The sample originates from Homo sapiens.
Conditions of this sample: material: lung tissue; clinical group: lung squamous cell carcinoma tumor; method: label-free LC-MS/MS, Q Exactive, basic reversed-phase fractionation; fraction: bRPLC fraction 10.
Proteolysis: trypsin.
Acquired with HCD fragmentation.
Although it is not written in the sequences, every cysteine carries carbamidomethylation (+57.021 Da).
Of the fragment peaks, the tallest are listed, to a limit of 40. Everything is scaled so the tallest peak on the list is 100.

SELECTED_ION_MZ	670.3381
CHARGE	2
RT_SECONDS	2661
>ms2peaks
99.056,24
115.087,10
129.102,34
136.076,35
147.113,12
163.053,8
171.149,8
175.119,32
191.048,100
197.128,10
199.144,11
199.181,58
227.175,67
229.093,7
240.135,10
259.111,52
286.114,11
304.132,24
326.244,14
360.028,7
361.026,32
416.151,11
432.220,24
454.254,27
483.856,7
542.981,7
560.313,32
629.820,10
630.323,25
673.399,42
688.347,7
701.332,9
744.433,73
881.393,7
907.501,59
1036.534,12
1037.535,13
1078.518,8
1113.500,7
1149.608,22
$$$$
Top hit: (+43.01)-M(+15.99)LEYALKQER (confidence 99%)
Mods: carbamylation on the N-terminus and oxidation on M1
Chemical formula: C57H94N16O19S
Intensity explained: 53%
Bonds covered: 8 of 9
Stretches of unproven order: Q8-E9
Peaks accounted for:
mz,ion
136.08,imm Y
163.05,a(1)
175.12,y(1)
191.05,b(1)
240.14,b(2)-CH4SO
304.13,b(2)
432.22,y(3)
454.25,y(7)++
560.31,y(4)
673.40,y(5)
744.43,y(6)
907.50,y(7)
1036.53,y(8)
1037.54,y(8) iso1
1149.61,y(9)